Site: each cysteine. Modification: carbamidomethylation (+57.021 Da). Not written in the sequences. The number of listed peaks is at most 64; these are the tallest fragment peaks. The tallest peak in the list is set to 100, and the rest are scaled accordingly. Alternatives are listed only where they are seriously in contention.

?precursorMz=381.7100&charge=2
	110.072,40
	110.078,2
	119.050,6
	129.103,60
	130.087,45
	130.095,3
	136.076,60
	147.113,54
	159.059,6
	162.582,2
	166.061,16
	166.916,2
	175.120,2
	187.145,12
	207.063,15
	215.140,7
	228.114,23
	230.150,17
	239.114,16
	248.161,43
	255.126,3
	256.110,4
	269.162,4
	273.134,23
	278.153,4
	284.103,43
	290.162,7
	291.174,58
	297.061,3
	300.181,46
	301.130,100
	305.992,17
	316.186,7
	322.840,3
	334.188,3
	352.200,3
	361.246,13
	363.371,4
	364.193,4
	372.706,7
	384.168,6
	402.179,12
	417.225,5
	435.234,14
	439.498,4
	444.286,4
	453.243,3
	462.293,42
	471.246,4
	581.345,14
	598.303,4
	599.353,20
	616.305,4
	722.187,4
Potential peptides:
  YHTLTK - 0.99
Modifications: none | Elemental formula: C35H55N9O10 | Theoretical neutral mass: 761.4072 Da | Precursor mass error: -2.3 ppm | Matched intensity: 78% | Bond coverage: 5 of 5 | Protein: BAG family molecular chaperone regulator 5 (BAG5, Q9UL15) | Position in protein: 150-155 | Residues the ladder does not order: none
Explained peaks:
immonium H 110.072
y1-H2O 129.103
y1-NH3 130.087
immonium Y 136.076
y1 147.113
internal TL-CO 187.145
internal TL 215.140
y2-H2O 230.150
internal HT 239.114
y2 248.161
a2 273.134
y5-H2O^2 291.174
y5^2 300.181
b2 301.130
internal TLT 316.186
internal HTL-H2O 334.188
internal HTL 352.200
y3 361.246
p-H2O^2 372.706
b3-H2O 384.168
b3 402.179
y4-H2O 444.286
internal HTLT 453.243
y4 462.293
y5-H2O 581.345
b5-H2O 598.303
y5 599.353
b5 616.305

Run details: The sample was sourced from Homo sapiens. Enzymatic digestion was performed using trypsin. The experiment used HCD for fragmentation.